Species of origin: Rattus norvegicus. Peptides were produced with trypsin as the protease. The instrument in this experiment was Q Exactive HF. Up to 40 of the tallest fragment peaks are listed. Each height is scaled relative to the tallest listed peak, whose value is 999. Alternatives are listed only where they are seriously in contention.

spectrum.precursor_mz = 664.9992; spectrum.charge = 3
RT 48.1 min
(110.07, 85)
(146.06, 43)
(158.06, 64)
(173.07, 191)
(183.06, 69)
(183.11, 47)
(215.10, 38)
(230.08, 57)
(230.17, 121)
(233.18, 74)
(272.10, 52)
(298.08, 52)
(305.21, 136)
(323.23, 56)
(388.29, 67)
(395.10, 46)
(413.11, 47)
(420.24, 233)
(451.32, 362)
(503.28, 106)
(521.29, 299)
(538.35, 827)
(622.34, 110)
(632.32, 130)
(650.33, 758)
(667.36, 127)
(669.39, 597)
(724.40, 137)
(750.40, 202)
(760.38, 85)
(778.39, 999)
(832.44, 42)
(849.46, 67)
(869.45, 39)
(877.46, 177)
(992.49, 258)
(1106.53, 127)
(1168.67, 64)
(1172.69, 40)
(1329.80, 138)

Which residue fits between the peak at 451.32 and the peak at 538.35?
Gap: 87.03 | Match: serine (S) | Residue mass: 87.03

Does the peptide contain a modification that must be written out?
Yes, list a TMTpro tag on the N-terminus, dioxidation on W8 and a TMTpro tag on K11.

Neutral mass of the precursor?
1991.976 Da, the result of (m/z minus 1.00728) times 3.

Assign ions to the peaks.
451.32 [y1], 538.35 [y2], 669.39 [y3], 420.24 [b1], 521.29 [b2], 650.33 [b3], 778.39 [b4], 877.46 [b5], 992.49 [b6], 1106.53 [b7], 869.45 [y4-H2O], 503.28 [b2-H2O], 632.32 [b3-H2O], 760.38 [b4-H2O], 622.34 [a3], 750.40 [a4], 849.46 [a5], 215.10 [int(VD)], 230.08 [int(DN)], 305.21 [tag ion]

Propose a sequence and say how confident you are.
(tmtpro)-DTEQVDNW(diox)MSK(tmtpro)
Estimated confidence: highly likely, 90%
Other candidates: none close

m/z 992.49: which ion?
The peak at m/z 992.49 is assigned to b6, which represents the first 6 residues (DTEQVD), charge 1+.

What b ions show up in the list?
b1, b2, b3, b4, b5, b6 and b7.

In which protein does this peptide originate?
Spectrin alpha chain, non-erythrocytic 1 (Sptan1, P16086), residues 475 to 485 (not unique: other genes encoding it, 2).